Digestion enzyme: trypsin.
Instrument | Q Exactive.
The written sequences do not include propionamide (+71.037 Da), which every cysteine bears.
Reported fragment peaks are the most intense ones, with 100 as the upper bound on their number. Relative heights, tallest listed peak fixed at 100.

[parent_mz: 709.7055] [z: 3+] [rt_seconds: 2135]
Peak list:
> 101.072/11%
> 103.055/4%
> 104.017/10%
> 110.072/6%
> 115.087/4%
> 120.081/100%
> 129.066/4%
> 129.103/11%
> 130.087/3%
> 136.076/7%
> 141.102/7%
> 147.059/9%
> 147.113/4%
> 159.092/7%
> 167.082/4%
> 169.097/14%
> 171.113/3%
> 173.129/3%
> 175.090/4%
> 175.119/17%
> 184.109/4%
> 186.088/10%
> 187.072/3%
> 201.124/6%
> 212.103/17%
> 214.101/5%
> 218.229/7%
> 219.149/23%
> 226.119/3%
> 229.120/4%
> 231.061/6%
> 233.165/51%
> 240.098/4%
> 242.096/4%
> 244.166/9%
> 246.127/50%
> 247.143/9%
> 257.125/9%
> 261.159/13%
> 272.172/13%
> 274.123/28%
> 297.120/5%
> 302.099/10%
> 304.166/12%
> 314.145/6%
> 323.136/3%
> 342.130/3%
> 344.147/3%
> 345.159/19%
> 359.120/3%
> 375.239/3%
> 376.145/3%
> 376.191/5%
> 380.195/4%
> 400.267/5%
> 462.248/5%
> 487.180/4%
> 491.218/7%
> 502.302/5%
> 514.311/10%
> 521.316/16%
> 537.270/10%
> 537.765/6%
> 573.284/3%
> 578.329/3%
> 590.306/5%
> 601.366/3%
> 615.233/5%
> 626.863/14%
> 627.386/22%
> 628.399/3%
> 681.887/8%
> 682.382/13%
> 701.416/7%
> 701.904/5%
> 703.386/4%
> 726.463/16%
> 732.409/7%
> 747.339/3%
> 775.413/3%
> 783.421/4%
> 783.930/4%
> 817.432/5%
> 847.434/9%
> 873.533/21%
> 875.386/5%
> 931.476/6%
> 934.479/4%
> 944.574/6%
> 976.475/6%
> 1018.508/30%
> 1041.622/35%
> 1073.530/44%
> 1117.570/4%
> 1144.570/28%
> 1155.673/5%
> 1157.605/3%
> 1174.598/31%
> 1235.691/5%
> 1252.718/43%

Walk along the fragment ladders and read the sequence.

At charge 3+, a precursor m/z of 709.7055 gives a neutral mass of 2126.095 Da.

The y series is read from the C-terminus and starts from water plus a proton (19.018):
y1 175.119: +156.101 = R
y2 272.172: +97.053 = P
y3 400.267: +128.095 = K
y4 514.311: +114.044 = N
y5 627.386: +113.075 = L/I
y6 726.463: +99.077 = V
y7 873.533: +147.070 = F
y8 944.574: +71.041 = A
y9 1041.622: +97.048 = P
y10 1155.673: +114.051 = N
y11 1252.718: +97.045 = P
The gap from the last y ion to the whole peptide (MH+) is 874.38, which corresponds to an open gap

b ions: N-terminus first, starting mass one proton (1.007):
b2 261.159: +260.152 = a gap that may be F + L/I (this step gives no order)
b3 376.191: +115.032 = D
b4 491.218: +115.027 = D
b? 747.339: +256.121 = perhaps Q + Q
b? 875.386: +128.047 = Q

That gives [gap 260.152]DD[gap 256.121]QPNPAFVLNKPR; these steps do not settle the rest. Leu and Ile weigh the same, so both are written L.

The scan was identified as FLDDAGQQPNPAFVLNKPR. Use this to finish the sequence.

Gap 260.152 -> FL (260.152)
Gap 256.121 -> AGQ (256.117)
The whole peptide comes to 2126.091 Da, against 2126.095 measured.

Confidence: 99%
Explained peaks: 101.072 Q immonium, 120.081 F immonium, 129.066 int AG, 141.102 int PA-CO, 169.097 int PA, 175.119 y1, 184.109 int PN-CO, 186.088 int GQ, 187.072 int DA, 201.124 int LD-CO, 212.103 int PN, 219.149 int FV-CO, 226.119 int QP, 229.120 int LD, 231.061 int DD, 233.165 a2, 247.143 int FV, 257.125 int QQ, 261.159 b2, 272.172 y2, 302.099 int DDA, 314.145 int GQQ, 344.147 int LDD, 359.120 int DDAG, 376.191 b3, 380.195 int PNPA, 400.267 y3, 491.218 b4, 514.311 y4, 521.316 y9(2+), 578.329 y10(2+), 626.863 y11(2+), 627.386 y5, 682.382 y12-NH3(2+), 726.463 y6, 747.339 b7, 783.421 y14(2+), 783.930 y14(2+) isotope, 873.533 y7, 875.386 b8, 944.574 y8, 1041.622 y9, 1155.673 y10, 1235.691 y11-NH3, 1252.718 y11